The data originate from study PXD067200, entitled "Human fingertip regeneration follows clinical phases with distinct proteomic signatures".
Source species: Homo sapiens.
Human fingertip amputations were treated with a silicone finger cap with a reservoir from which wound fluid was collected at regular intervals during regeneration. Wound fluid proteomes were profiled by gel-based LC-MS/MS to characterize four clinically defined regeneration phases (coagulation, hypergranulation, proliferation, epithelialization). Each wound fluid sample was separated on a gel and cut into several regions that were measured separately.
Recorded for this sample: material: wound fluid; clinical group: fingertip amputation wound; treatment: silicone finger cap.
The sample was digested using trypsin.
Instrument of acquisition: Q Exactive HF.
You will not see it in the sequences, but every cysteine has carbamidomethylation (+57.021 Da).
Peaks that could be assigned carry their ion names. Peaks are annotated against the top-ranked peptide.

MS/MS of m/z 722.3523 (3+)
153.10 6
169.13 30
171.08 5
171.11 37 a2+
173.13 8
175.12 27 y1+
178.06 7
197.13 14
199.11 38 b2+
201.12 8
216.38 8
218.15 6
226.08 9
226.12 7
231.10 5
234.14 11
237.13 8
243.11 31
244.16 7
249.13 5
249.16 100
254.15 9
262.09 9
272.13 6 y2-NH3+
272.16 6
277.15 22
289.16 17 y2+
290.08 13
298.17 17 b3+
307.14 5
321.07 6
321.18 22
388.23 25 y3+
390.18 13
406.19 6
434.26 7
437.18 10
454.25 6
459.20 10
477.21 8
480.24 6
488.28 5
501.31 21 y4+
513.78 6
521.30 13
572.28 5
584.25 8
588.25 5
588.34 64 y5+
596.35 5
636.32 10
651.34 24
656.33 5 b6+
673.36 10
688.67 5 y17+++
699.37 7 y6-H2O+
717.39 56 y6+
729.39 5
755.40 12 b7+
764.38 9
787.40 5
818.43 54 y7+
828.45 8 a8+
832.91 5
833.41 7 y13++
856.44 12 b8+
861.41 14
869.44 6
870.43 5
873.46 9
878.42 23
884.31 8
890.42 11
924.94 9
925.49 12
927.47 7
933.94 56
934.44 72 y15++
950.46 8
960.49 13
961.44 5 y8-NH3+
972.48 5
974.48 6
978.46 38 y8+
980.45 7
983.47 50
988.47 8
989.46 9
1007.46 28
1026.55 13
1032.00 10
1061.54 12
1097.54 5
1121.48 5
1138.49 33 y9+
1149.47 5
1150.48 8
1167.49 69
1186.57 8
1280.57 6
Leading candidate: TPVSDRVTK(+43.01)CCTESLVNR (confidence 90%)
Modifications: carbamylation on K9
Explained intensity: 37%
Bond coverage: 16 of 17
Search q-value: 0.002
Organism: Homo sapiens
Precursor neutral mass: 2164.035 Da
Order not fixed by the main ion series: S4-D5